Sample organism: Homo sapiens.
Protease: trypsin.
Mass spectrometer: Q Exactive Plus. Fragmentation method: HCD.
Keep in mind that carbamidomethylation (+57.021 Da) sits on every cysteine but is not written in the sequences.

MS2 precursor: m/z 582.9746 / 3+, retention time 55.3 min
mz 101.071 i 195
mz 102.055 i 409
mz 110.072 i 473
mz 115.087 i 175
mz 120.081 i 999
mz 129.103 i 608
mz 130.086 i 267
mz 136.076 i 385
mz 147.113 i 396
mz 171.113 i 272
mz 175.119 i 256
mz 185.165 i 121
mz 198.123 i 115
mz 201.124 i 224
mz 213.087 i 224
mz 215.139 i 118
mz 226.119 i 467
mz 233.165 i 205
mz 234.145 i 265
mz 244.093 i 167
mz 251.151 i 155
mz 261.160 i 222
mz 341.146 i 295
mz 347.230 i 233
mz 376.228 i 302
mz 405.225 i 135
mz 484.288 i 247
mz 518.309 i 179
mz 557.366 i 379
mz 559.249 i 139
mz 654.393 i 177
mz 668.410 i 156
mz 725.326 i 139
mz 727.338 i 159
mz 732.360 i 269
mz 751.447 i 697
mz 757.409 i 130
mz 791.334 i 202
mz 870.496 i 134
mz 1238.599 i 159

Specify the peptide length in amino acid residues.
It has 16 residues.

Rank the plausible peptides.
LGLPQDQDEPGLHLSK, 0.99

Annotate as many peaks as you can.
y1 147.113, y2 234.145, y3 347.230, y4 484.288, y6 654.393, y7 751.447, y7++ 376.228, y11 1238.599, y13++ 732.360, b2 171.113, y1-H2O 129.103, y1-NH3 130.086, int. PQD 341.146, int. PGLH 405.225, int. PGLHL 518.309, immonium Q 101.071, immonium E 102.055, immonium H 110.072

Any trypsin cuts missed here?
None.

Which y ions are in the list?
y1, y2, y3, y4, y6, y7, y11 and y13.

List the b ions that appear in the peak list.
b2.

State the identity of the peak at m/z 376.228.
At m/z 376.228: y7++, corresponding to the last 7 residues (PGLHLSK), charge 2+.